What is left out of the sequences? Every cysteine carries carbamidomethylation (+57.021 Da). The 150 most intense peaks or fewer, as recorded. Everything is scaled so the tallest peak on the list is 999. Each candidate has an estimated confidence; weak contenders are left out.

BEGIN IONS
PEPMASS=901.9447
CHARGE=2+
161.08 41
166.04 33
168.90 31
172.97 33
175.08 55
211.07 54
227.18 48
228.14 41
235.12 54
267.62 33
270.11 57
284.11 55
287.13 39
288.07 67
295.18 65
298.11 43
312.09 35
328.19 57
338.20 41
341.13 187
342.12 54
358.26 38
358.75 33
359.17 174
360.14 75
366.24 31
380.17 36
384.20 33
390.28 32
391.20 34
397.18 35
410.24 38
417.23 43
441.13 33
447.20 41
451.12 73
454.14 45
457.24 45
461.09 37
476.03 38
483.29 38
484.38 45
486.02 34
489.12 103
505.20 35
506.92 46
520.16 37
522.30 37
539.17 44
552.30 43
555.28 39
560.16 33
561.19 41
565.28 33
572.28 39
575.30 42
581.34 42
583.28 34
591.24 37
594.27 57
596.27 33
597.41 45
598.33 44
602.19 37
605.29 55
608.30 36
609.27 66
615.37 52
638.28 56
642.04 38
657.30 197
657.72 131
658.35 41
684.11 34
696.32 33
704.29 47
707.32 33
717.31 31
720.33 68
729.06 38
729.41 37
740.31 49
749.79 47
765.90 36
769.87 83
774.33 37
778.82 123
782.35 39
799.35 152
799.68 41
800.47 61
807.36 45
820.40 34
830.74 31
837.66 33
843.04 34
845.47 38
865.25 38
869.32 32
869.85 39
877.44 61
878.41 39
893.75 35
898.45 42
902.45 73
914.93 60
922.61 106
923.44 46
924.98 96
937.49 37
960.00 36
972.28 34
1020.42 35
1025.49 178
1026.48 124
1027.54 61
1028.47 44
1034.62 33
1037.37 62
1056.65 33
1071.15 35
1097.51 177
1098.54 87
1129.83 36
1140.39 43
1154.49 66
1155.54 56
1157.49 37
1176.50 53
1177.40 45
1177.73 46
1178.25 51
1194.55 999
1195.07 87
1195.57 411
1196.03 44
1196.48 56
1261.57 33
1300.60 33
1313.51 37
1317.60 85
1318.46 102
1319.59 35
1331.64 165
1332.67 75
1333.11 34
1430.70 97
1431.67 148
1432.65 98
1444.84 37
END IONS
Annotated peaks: 175.08 is y1, 360.14 is y3, 489.12 is y4, 560.16 is y5, 820.40 is y7, 877.44 is y8, 1097.51 is y10, 1194.55 is y11, 1331.64 is y12, 288.07 is b3, 359.17 is b4, 609.27 is b6, 657.30 is y12-H2O++, 270.11 is b3-H2O, 341.13 is b4-H2O, 454.14 is b5-H2O, 591.24 is b6-H2O, 581.34 is a6, 878.41 is y8 13C, 1098.54 is y10 13C, 1332.67 is y12 13C
Candidate: DATAIHPGYGFLAENAR
ID confidence: very high, 99%
Calculated monoisotopic mass: 1801.8747 Da
Intensity explained: 29%
Bond coverage: 11 of 16
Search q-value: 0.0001
Source protein: Biotin carboxylase (Tery_3707, Q10YA8)
Measured neutral mass: 1801.875 Da
Residues the ladder does not order: D1-T3, G8-Y9, F11-L12, N15-A16

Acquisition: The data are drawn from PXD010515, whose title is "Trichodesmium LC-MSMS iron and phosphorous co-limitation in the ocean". The sample comes from Trichodesmium erythraeum IMS101. Sample details: strain: IMS101. The protease used was trypsin. Data acquired on Orbitrap Fusion. Fragments were measured at unit resolution, so match them within 0.5 m/z.